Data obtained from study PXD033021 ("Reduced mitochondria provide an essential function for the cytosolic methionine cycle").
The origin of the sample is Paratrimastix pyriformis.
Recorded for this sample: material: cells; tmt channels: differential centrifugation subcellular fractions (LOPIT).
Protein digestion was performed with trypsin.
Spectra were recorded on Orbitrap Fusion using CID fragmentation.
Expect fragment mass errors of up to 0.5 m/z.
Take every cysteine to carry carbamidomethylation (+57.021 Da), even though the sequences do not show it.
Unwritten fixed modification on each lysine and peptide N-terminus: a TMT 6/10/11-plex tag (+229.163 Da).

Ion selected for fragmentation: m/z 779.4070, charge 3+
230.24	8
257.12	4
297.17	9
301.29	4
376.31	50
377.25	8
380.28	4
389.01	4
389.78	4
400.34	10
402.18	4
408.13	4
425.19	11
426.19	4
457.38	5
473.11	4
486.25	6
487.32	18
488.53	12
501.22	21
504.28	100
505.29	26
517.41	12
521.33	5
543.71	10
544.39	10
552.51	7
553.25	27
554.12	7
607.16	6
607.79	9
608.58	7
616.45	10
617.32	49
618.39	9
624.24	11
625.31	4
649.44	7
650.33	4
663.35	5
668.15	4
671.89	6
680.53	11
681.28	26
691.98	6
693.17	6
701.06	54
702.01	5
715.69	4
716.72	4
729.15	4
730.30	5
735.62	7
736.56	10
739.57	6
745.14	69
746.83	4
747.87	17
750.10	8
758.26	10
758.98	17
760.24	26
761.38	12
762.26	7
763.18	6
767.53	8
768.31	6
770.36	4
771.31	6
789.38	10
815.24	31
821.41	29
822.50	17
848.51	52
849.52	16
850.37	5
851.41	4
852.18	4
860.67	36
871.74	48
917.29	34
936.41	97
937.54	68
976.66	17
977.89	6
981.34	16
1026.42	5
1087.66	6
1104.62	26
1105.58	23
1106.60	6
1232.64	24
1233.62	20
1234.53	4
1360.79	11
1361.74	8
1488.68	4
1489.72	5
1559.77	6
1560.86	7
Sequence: YQQTADPAQQQACIQK
How sure: very strong
Molecular formula: C94[13C]8H164N26[15N]2O32S
Calculated monoisotopic mass: 2335.1996 Da
Intensity explained: 62%
Cleavages seen: 12 of 15
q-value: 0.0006
Protein match: PH domain-containing protein (PAPYR_1383, A0ABQ8UWR7)
Location: 660-675
Organism: Paratrimastix pyriformis
Neutral mass: 2335.199 Da
Residues the ladder does not order: Y1-Q2, T4-A5, A8-Q9
Matched peaks:
- y1, 376.31
- y1 isotope, 377.25
- y2-17, 487.32
- y2, 504.28
- y2 isotope, 505.29
- b7^2, 517.41
- b2, 521.33
- b8^2 or y7^2, 553.25
- b9-18^2 or y8-18^2, 607.79
- y3 or y8^2, 617.32
- b3, 649.44
- b3 isotope, 650.33
- b10-18^2, 671.89
- b10^2, 681.28
- y10^2, 701.06
- b11^2, 745.14
- y11^2, 758.26
- b5, 821.41
- b5 isotope, 822.50
- y5, 848.51
- y5 isotope, 849.52
- b13^2, 860.67
- b14^2, 917.29
- b6, 936.41
- b6 isotope, 937.54
- y6, 976.66
- b15^2, 981.34
- y7, 1104.62
- y8 or b9, 1232.64
- b10, 1360.79
- b10 isotope, 1361.74
- b11, 1488.68
- b11 isotope, 1489.72
- b12, 1559.77